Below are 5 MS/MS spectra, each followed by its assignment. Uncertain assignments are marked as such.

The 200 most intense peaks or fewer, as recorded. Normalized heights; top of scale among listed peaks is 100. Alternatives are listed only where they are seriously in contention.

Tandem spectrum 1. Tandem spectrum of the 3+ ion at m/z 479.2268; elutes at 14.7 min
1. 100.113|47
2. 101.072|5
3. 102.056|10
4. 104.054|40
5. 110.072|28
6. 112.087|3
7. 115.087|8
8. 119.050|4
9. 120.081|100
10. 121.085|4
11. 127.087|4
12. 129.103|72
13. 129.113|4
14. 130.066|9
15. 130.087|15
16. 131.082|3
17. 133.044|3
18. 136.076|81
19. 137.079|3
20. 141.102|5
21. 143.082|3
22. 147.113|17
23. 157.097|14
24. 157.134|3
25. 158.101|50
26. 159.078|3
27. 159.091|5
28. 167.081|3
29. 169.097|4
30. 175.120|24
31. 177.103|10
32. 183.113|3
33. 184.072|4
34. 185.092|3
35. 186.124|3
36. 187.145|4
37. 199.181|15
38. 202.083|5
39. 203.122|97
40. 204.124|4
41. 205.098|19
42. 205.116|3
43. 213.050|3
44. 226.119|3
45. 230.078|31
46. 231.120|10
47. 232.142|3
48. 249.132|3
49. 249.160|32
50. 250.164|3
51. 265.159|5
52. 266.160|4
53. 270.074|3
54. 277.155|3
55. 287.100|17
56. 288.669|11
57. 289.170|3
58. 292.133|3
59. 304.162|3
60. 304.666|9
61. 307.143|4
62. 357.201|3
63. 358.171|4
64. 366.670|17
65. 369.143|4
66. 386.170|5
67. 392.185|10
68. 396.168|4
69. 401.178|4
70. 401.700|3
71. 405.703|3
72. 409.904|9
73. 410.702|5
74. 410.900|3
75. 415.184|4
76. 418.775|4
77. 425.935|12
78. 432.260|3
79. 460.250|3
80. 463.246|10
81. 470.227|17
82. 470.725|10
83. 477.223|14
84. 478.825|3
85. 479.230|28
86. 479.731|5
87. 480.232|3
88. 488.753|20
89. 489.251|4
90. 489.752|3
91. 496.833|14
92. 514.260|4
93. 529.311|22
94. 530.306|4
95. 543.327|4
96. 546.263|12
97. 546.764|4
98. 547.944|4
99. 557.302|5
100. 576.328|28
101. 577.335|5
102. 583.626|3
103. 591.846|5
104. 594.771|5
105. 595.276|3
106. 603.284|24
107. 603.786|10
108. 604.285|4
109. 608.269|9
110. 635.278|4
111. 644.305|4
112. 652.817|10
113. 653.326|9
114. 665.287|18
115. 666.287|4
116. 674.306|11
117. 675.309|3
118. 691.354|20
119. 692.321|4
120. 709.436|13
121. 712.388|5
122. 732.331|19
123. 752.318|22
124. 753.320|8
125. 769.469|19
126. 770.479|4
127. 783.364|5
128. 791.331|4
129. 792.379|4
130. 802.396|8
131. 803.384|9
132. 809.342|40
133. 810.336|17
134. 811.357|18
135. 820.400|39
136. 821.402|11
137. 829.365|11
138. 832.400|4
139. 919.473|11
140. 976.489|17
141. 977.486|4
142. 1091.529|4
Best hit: MVNDGVEDLRC(+57.02)K
Match probability: 0.99
Alternative assignments: none
Precursor mass error: -0.7 ppm
Share of listed intensity explained: 37%
Protein match: Glutathione S-transferase P (GSTP1, P09211)
Residues: 92-103
Order not fixed by the main ion series: none
Marked peaks:
m/z 147.113: y1
m/z 307.143: y2
m/z 463.246: y3
m/z 576.328: y4
m/z 288.669: y4++
m/z 691.354: y5
m/z 820.400: y6
m/z 410.702: y6++
m/z 919.473: y7
m/z 976.489: y8
m/z 488.753: y8++
m/z 1091.529: y9
m/z 546.263: y9++
m/z 603.284: y10++
m/z 652.817: y11++
m/z 231.120: b2
m/z 129.103: y1-H2O
m/z 130.087: y1-NH3
m/z 802.396: y6-H2O
m/z 803.384: y6-NH3
m/z 401.700: y6-H2O++
m/z 594.771: y10-NH3++
m/z 644.305: y11-NH3++
m/z 203.122: a2
m/z 479.230: precursor+++
m/z 287.100: internal NDG
m/z 386.170: internal VNDG
m/z 514.260: internal EDLR
m/z 102.056: imm E
m/z 104.054: imm M
m/z 112.087: imm R-NH3
m/z 129.113: imm R
m/z 133.044: imm C(cam)
m/z 204.124: a2 isotope
m/z 289.170: y4++ isotope
m/z 489.251: y8++ isotope
m/z 489.752: y8++ 2nd isotope
m/z 546.764: y9++ isotope
m/z 577.335: y4 isotope
m/z 595.276: y10-NH3++ isotope
m/z 603.786: y10++ isotope
m/z 604.285: y10++ 2nd isotope
m/z 821.402: y6 isotope
m/z 977.486: y8 isotope

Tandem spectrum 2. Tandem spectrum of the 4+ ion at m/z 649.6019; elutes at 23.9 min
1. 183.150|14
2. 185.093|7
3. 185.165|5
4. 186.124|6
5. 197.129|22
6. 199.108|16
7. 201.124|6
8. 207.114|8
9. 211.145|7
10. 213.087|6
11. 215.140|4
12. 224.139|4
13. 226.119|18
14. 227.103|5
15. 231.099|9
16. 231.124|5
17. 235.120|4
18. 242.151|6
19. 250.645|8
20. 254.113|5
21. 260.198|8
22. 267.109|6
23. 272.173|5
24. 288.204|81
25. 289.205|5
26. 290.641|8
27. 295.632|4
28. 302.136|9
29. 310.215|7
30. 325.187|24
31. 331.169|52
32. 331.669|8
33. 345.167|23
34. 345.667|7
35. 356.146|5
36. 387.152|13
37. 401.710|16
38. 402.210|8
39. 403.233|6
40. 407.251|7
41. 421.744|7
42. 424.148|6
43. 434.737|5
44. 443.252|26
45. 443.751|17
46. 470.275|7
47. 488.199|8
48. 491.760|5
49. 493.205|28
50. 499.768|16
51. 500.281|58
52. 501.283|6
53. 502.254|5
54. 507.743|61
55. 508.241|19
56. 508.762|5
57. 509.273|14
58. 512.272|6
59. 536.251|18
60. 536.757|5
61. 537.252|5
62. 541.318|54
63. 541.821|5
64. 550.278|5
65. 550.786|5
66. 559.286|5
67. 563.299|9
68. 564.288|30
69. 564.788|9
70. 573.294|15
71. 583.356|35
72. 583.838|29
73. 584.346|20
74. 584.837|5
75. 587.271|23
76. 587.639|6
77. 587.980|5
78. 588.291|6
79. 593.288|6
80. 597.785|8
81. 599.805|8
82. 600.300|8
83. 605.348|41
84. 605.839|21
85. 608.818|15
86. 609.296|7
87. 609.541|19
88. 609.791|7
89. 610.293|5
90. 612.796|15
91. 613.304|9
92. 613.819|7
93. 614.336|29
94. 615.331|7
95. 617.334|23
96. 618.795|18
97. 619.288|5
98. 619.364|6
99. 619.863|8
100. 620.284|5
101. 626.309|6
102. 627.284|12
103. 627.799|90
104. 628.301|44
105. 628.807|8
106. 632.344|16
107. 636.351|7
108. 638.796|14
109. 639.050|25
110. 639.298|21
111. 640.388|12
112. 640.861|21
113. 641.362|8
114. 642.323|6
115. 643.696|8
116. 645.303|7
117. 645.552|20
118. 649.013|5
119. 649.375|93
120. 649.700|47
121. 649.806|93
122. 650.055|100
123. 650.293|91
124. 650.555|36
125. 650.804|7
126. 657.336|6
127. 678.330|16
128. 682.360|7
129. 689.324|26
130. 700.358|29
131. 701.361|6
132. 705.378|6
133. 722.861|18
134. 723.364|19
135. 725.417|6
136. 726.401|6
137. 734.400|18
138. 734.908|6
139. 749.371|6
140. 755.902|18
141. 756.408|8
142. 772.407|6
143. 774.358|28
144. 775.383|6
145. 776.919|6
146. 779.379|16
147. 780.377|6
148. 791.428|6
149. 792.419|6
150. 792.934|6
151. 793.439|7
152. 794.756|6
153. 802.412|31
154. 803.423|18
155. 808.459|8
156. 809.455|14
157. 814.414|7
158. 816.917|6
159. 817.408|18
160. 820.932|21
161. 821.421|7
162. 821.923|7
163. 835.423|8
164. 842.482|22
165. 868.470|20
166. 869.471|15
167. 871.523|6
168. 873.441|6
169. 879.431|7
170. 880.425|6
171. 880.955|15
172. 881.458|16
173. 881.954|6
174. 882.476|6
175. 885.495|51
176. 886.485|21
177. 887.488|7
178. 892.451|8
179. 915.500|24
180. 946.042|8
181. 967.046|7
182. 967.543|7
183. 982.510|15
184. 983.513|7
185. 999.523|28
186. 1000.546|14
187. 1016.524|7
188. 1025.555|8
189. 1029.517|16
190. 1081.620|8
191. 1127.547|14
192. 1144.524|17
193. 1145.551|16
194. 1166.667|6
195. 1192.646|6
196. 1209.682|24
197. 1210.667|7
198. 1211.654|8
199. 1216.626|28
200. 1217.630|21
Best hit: VAPEEHPVLLTEAPLNPK(+43.01)ANREK
Match probability: 0.40
Alternative assignments: none
Marked peaks:
m/z 617.334: y5
m/z 885.495: y7
m/z 443.252: y7++
m/z 999.523: y8
m/z 500.281: y8++
m/z 1209.682: y10
m/z 605.348: y10++
m/z 640.861: y11++
m/z 705.378: y12++
m/z 755.902: y13++
m/z 967.046: y17++
m/z 1025.555: b19++
m/z 600.300: y5-NH3
m/z 868.470: y7-NH3
m/z 434.737: y7-NH3++
m/z 982.510: y8-NH3
m/z 491.760: y8-NH3++
m/z 1192.646: y10-NH3
m/z 632.344: y11-NH3++
m/z 645.303: b6-H2O
m/z 1216.626: b22-NH3++
m/z 443.751: y7++ isotope
m/z 641.362: y11++ isotope
m/z 756.408: y13++ isotope
m/z 869.471: y7-NH3 isotope
m/z 967.543: y17++ isotope
m/z 983.513: y8-NH3 isotope

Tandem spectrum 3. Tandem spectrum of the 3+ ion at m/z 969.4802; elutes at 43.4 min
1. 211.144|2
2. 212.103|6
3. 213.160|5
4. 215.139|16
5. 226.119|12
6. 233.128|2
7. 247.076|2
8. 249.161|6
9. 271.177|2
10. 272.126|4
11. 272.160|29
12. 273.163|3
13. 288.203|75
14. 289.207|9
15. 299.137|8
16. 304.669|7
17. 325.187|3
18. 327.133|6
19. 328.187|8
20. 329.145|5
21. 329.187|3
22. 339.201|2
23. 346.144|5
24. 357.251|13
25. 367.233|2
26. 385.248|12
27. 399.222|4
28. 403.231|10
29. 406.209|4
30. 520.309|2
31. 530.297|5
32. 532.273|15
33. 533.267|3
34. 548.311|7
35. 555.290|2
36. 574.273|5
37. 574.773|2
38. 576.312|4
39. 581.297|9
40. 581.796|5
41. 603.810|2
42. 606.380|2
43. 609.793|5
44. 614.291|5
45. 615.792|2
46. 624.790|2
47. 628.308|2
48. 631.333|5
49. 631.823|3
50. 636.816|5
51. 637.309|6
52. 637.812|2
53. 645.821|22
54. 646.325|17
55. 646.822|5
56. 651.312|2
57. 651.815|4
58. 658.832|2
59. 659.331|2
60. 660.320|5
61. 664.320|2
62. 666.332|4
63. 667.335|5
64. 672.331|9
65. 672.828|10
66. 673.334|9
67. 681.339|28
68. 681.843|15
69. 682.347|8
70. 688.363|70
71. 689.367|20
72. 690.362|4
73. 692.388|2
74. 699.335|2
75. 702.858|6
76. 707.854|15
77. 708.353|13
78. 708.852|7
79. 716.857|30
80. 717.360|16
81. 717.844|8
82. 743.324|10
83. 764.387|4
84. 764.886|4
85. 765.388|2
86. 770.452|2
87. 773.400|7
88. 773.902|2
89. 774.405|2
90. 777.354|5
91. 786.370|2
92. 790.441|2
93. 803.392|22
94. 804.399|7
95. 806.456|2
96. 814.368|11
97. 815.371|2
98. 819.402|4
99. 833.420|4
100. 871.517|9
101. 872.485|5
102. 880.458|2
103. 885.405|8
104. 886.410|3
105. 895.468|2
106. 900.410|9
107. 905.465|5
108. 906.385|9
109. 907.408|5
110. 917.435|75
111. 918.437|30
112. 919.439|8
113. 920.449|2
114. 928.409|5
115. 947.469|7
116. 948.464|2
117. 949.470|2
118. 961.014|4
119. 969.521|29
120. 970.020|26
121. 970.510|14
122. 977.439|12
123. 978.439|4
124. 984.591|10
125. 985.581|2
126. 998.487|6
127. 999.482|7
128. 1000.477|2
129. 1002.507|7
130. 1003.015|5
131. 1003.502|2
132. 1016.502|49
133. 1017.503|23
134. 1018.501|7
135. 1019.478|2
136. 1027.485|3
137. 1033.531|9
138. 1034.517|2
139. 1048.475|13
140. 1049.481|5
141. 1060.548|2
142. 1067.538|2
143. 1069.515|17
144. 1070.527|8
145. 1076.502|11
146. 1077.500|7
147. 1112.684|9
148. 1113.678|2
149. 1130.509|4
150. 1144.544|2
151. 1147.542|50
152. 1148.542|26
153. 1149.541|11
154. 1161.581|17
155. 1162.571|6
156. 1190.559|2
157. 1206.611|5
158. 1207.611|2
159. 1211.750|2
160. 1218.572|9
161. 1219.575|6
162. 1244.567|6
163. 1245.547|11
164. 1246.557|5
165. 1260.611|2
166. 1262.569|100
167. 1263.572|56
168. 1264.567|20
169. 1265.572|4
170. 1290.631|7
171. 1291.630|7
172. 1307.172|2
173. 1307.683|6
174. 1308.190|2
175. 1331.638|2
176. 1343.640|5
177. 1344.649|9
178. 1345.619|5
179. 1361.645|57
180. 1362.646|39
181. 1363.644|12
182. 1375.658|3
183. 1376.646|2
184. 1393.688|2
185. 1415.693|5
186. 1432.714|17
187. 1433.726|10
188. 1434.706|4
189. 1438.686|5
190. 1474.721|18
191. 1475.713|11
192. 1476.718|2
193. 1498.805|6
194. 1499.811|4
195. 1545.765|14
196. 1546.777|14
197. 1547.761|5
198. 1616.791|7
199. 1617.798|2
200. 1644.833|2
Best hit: TLGLYGK(+57.02)DQQEAALVDMVNDGVEDLR
Match probability: 0.45
Alternative assignments: TLGLYGKD(+57.02)QQEAALVDMVNDGVEDLR - 0.25
Positional isomers that this scan does not fully resolve.
Marked peaks (first sequence):
m/z 288.203: y2
m/z 403.231: y3
m/z 532.273: y4
m/z 631.333: y5
m/z 688.363: y6
m/z 803.392: y7
m/z 917.435: y8
m/z 1016.502: y9
m/z 1147.542: y10
m/z 574.273: y10++
m/z 1262.569: y11
m/z 1474.721: y13
m/z 1616.791: y15
m/z 215.139: b2
m/z 272.160: b3
m/z 385.248: b4
m/z 548.311: b5
m/z 790.441: b7
m/z 905.465: b8
m/z 1033.531: b9
m/z 1161.581: b10
m/z 581.297: b10++
m/z 1290.631: b11
m/z 645.821: b11++
m/z 681.339: b12++
m/z 1432.714: b13
m/z 716.857: b13++
m/z 773.400: b14++
m/z 880.458: b16++
m/z 271.177: y2-NH3
m/z 786.370: y7-NH3
m/z 900.410: y8-NH3
m/z 998.487: y9-H2O
m/z 999.482: y9-NH3
m/z 1130.509: y10-NH3
m/z 1244.567: y11-H2O
m/z 1245.547: y11-NH3
m/z 367.233: b4-H2O
m/z 530.297: b5-H2O
m/z 636.816: b11-H2O++
m/z 637.309: b11-NH3++
m/z 1344.649: b12-NH3
m/z 672.331: b12-H2O++
m/z 672.828: b12-NH3++
m/z 1415.693: b13-NH3
m/z 707.854: b13-H2O++
m/z 764.387: b14-H2O++
m/z 764.886: b14-NH3++
m/z 357.251: a4
m/z 520.309: a5
m/z 213.160: internal LV
m/z 247.076: internal DM
m/z 272.126: internal EAA
m/z 328.187: internal LVD
m/z 329.145: internal QEA
m/z 346.144: internal VDM
m/z 399.222: internal ALVD
m/z 406.209: internal YGK(+57.02)
m/z 273.163: b3 isotope
m/z 289.207: y2 isotope
m/z 574.773: y10++ isotope
m/z 581.796: b10++ isotope
m/z 637.812: b11-NH3++ isotope
m/z 646.325: b11++ isotope
m/z 646.822: b11++ 2nd isotope
m/z 673.334: b12-NH3++ isotope
m/z 681.843: b12++ isotope
m/z 682.347: b12++ 2nd isotope
m/z 689.367: y6 isotope
m/z 708.353: b13-H2O++ isotope
m/z 708.852: b13-H2O++ 2nd isotope
m/z 717.360: b13++ isotope
m/z 765.388: b14-NH3++ isotope
m/z 773.902: b14++ isotope
m/z 774.405: b14++ 2nd isotope
m/z 804.399: y7 isotope
m/z 918.437: y8 isotope
m/z 919.439: y8 2nd isotope
m/z 920.449: y8 3rd isotope
m/z 1000.477: y9-NH3 isotope
m/z 1017.503: y9 isotope
m/z 1018.501: y9 2nd isotope
m/z 1148.542: y10 isotope
m/z 1149.541: y10 2nd isotope
m/z 1246.557: y11-NH3 isotope
m/z 1263.572: y11 isotope
m/z 1264.567: y11 2nd isotope
m/z 1265.572: y11 3rd isotope
m/z 1291.630: b11 isotope
m/z 1433.726: b13 isotope
m/z 1475.713: y13 isotope
m/z 1476.718: y13 2nd isotope
m/z 1617.798: y15 isotope

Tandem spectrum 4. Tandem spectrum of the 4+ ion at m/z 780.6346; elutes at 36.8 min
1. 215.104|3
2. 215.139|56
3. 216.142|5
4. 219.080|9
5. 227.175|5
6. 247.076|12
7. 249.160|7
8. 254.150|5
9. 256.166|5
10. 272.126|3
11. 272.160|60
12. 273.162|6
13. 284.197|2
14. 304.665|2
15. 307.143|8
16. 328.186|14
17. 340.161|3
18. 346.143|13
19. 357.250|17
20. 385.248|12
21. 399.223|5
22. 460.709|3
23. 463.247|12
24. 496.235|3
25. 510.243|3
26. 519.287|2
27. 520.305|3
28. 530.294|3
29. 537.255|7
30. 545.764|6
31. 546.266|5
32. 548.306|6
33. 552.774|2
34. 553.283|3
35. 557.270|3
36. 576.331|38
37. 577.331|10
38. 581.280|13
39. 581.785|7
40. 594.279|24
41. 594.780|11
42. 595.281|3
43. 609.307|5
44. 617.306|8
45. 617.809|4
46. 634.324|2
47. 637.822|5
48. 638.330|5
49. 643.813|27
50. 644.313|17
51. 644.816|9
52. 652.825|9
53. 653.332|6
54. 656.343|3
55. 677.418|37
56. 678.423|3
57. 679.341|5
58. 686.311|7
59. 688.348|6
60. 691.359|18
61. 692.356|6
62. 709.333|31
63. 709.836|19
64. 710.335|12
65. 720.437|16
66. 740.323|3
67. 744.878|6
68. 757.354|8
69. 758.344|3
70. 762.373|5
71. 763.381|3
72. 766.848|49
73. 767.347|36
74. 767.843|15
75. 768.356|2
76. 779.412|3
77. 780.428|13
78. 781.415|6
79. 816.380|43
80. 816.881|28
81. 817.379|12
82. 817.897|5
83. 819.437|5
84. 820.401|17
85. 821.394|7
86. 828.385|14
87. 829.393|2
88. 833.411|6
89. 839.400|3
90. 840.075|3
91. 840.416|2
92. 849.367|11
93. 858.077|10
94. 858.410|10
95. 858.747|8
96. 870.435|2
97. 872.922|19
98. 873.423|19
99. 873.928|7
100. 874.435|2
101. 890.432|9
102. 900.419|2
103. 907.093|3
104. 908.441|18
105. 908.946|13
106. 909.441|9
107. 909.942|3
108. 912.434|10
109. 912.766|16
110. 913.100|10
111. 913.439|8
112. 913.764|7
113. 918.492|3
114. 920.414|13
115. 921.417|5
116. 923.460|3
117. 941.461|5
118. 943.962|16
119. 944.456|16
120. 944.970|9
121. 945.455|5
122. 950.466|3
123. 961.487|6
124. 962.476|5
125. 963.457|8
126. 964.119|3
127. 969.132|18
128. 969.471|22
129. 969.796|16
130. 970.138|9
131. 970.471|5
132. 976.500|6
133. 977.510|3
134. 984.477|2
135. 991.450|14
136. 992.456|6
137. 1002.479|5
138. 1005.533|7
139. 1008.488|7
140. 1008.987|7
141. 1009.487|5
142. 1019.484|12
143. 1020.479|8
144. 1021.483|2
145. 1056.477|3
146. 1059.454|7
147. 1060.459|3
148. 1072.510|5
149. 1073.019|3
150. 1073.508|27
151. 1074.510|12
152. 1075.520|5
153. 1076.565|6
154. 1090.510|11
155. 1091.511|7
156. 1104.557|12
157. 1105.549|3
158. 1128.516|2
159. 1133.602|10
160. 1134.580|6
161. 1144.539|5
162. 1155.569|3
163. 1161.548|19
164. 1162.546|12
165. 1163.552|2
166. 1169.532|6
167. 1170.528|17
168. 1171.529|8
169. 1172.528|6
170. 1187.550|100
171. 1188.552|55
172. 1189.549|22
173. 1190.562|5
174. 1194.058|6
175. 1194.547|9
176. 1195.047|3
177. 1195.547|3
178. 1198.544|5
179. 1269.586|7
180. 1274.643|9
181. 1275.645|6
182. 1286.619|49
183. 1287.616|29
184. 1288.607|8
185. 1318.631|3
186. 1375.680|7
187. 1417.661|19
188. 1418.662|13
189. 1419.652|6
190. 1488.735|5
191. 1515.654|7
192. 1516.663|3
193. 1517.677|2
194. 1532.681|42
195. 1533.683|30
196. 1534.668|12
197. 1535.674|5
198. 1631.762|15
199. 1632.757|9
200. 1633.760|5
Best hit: TLGLYGKDQQEAALVDMVND(-18.01)GVEDLRC(+57.02)K
Match probability: 0.85
Alternative assignments: none
Precursor mass error: +0.9 ppm
Share of listed intensity explained: 72%
Protein match: Glutathione S-transferase P (GSTP1, P09211)
Residues: 76-103
Order not fixed by the main ion series: T1-L2, G6-K7, D8-Q9, G21-V22, C27-K28
Marked peaks:
m/z 307.143: y2
m/z 463.247: y3
m/z 576.331: y4
m/z 691.359: y5
m/z 820.401: y6
m/z 1073.508: y9
m/z 537.255: y9++
m/z 1187.550: y10
m/z 594.279: y10++
m/z 1286.619: y11
m/z 643.813: y11++
m/z 1417.661: y12
m/z 709.333: y12++
m/z 1532.681: y13
m/z 766.848: y13++
m/z 1631.762: y14
m/z 816.380: y14++
m/z 872.922: y15++
m/z 908.441: y16++
m/z 943.962: y17++
m/z 1008.488: y18++
m/z 1194.058: y21++
m/z 858.077: y23+++
m/z 912.434: y24+++
m/z 969.132: y26+++
m/z 215.139: b2
m/z 272.160: b3
m/z 385.248: b4
m/z 548.306: b5
m/z 976.500: b9
m/z 1104.557: b10
m/z 617.306: b11++
m/z 652.825: b12++
m/z 1375.680: b13
m/z 688.348: b13++
m/z 1072.510: b20++
m/z 1056.477: y9-NH3
m/z 1169.532: y10-H2O
m/z 1170.528: y10-NH3
m/z 1269.586: y11-NH3
m/z 1515.654: y13-NH3
m/z 758.344: y13-NH3++
m/z 254.150: b3-H2O
m/z 530.294: b5-H2O
m/z 679.341: b13-H2O++
m/z 357.250: a4
m/z 215.104: internal VD
m/z 219.080: internal DM-CO
m/z 247.076: internal DM
m/z 256.166: internal AAL
m/z 272.126: internal EAA
m/z 284.197: internal LGL
m/z 328.186: internal LVD
m/z 346.143: internal VDM
m/z 399.223: internal ALVD
m/z 216.142: b2 isotope
m/z 273.162: b3 isotope
m/z 577.331: y4 isotope
m/z 594.780: y10++ isotope
m/z 595.281: y10++ 2nd isotope
m/z 617.809: b11++ isotope
m/z 644.313: y11++ isotope
m/z 644.816: y11++ 2nd isotope
m/z 653.332: b12++ isotope
m/z 709.836: y12++ isotope
m/z 710.335: y12++ 2nd isotope
m/z 767.347: y13++ isotope
m/z 767.843: y13++ 2nd isotope
m/z 816.881: y14++ isotope
m/z 817.379: y14++ 2nd isotope
m/z 858.410: y23+++ isotope
m/z 858.747: y23+++ 2nd isotope
m/z 873.423: y15++ isotope
m/z 873.928: y15++ 2nd isotope
m/z 874.435: y15++ 3rd isotope
m/z 908.946: y16++ isotope
m/z 909.441: y16++ 2nd isotope
m/z 909.942: y16++ 3rd isotope
m/z 912.766: y24+++ isotope
m/z 913.100: y24+++ 2nd isotope
m/z 913.439: y24+++ 3rd isotope
m/z 944.456: y17++ isotope
m/z 969.471: y26+++ isotope
m/z 969.796: y26+++ 2nd isotope
m/z 970.138: y26+++ 3rd isotope
m/z 977.510: b9 isotope
m/z 1008.987: y18++ isotope
m/z 1009.487: y18++ 2nd isotope
m/z 1073.019: b20++ isotope
m/z 1074.510: y9 isotope
m/z 1075.520: y9 2nd isotope
m/z 1171.529: y10-NH3 isotope
m/z 1172.528: y10-NH3 2nd isotope
m/z 1188.552: y10 isotope
m/z 1189.549: y10 2nd isotope
m/z 1287.616: y11 isotope
m/z 1418.662: y12 isotope
m/z 1516.663: y13-NH3 isotope
m/z 1517.677: y13-NH3 2nd isotope
m/z 1533.683: y13 isotope
m/z 1632.757: y14 isotope
m/z 1633.760: y14 2nd isotope

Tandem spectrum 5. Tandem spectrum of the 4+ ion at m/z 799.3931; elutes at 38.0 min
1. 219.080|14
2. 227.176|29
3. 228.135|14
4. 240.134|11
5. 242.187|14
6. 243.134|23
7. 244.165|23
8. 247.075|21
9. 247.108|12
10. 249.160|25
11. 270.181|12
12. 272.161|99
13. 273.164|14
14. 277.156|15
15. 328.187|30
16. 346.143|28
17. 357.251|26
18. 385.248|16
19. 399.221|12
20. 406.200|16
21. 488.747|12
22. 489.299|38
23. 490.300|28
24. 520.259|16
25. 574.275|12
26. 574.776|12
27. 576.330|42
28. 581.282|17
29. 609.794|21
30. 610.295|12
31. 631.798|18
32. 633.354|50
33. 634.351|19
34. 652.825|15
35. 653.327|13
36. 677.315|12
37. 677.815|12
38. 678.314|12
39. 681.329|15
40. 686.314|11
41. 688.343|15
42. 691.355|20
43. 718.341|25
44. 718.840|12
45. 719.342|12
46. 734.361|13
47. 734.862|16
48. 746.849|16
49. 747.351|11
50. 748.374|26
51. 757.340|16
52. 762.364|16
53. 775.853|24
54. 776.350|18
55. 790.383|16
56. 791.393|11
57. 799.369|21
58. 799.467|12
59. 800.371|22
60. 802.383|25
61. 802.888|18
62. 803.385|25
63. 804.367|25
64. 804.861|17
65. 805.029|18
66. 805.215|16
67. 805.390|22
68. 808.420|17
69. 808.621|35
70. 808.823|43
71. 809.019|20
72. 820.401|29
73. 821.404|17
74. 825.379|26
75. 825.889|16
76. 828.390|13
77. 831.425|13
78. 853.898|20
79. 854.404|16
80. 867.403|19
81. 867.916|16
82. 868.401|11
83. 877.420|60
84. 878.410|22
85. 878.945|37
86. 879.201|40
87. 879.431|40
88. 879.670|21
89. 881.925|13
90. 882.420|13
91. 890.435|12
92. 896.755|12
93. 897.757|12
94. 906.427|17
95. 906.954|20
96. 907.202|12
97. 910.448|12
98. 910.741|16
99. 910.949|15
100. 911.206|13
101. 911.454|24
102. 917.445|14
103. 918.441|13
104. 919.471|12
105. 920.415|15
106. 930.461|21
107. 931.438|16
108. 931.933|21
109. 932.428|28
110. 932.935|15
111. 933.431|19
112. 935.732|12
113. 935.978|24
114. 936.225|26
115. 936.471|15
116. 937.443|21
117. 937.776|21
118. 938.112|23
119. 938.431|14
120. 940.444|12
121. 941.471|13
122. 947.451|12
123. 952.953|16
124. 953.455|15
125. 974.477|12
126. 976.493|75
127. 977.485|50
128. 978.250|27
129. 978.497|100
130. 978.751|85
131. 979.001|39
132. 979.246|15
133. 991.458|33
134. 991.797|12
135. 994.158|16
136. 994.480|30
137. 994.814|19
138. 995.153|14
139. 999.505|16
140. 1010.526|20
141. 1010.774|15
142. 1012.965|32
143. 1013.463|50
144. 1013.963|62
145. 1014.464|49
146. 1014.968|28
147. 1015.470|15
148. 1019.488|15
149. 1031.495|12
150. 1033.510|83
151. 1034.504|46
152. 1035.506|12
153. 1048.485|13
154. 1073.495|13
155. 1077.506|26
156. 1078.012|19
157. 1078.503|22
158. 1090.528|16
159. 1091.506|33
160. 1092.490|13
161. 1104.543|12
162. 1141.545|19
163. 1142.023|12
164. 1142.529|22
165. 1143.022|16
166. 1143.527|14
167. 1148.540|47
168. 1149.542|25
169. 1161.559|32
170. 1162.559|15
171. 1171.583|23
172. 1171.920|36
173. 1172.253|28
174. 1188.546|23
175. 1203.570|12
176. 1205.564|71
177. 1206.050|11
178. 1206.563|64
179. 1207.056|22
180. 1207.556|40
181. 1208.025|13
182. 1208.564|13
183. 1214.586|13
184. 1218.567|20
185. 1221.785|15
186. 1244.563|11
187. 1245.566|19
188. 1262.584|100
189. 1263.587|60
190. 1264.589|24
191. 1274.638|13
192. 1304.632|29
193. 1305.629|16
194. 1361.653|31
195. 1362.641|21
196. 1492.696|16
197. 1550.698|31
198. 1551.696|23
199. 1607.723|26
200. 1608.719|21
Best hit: TLGLYGKDQQEAALVDMVNDGVED(+57.02)LRC(+57.02)K
Match probability: 0.25
Alternative assignments: TLGLYGKDQQEAALVDMVNDGVE(+57.02)DLRC(+57.02)K - 0.25; TLGLYGKDQQEAALVDMVND(+57.02)GVEDLRC(+57.02)K - 0.10; TLGLYGKDQQEAALVDMVNDGVEDLRC(+57.02)K(+57.02) - 0.05
Positional isomers that this scan does not fully resolve.
Marked peaks (first sequence):
m/z 576.330: y4
m/z 748.374: y5
m/z 877.420: y6
m/z 976.493: y7
m/z 488.747: y7++
m/z 1033.510: y8
m/z 1148.540: y9
m/z 1262.584: y10
m/z 631.798: y10++
m/z 1361.653: y11
m/z 681.329: y11++
m/z 1492.696: y12
m/z 746.849: y12++
m/z 1607.723: y13
m/z 804.367: y13++
m/z 853.898: y14++
m/z 910.448: y15++
m/z 937.443: y24+++
m/z 994.158: y26+++
m/z 272.161: b3
m/z 385.248: b4
m/z 1304.632: b12
m/z 652.825: b12++
m/z 688.343: b13++
m/z 917.445: b17++
m/z 1244.563: y10-H2O
m/z 1245.566: y10-NH3
m/z 831.425: b8-NH3
m/z 244.165: a3
m/z 357.251: a4
m/z 328.187: internal LVD
m/z 346.143: internal VDM
m/z 273.164: b3 isotope
m/z 653.327: b12++ isotope
m/z 747.351: y12++ isotope
m/z 854.404: y14++ isotope
m/z 910.949: y15++ isotope
m/z 911.454: y15++ 2nd isotope
m/z 937.776: y24+++ isotope
m/z 938.112: y24+++ 2nd isotope
m/z 1034.504: y8 isotope
m/z 1035.506: y8 2nd isotope
m/z 1149.542: y9 isotope
m/z 1263.587: y10 isotope
m/z 1264.589: y10 2nd isotope
m/z 1305.629: b12 isotope
m/z 1608.719: y13 isotope

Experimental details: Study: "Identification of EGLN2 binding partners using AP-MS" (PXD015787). The sample was prepared from Homo sapiens. The proteins underwent trypsin digestion. Peptides were fragmented with HCD and the spectra were recorded on Q Exactive.